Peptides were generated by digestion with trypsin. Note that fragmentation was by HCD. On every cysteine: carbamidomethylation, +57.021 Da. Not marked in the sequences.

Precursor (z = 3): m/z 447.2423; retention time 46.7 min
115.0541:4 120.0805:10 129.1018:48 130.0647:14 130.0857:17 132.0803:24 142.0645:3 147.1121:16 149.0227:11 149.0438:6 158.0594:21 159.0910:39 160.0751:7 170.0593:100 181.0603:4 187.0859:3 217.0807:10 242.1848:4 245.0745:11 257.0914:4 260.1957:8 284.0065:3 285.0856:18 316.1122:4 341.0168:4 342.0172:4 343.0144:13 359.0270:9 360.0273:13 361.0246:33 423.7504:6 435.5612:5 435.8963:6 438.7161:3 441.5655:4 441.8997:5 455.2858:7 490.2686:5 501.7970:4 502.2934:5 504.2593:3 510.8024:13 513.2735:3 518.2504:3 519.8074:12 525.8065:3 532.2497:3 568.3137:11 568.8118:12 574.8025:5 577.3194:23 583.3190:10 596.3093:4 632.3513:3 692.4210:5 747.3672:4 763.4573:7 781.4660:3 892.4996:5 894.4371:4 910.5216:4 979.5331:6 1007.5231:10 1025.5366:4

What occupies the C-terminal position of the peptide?
K, that is, lysine.

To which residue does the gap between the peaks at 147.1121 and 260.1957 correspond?
Gap: 113.0836 | Match: leucine or isoleucine (L/I) | Residue mass: 113.0841

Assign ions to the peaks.
y_1 +K (147.1121), y_2 +L (260.1957), y_7^2 (455.2858), y_8^2 +E (519.8074), y_9^2 +D (577.3194), y_1-18 (129.1018), y_1-17 (130.0857), y_2-18 (242.1848), y_8-18^2 (510.8024), y_9-18^2 (568.3137), y_9-17^2 (568.8118), b_8-17^2 (532.2497), p-17^3 (441.5655), int(DEA) (316.1122), F immonium (120.0805), W immonium (159.0910), p-17^3 iso1 (441.8997)

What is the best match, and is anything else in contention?
1. WDEAFRKFLK [very high, 99%]

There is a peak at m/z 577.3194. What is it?
m/z 577.3194 corresponds to y_9^2, i.e. the last 9 residues (DEAFRKFLK), charge 2+.

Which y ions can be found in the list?
y1, y2, y7, y8 and y9.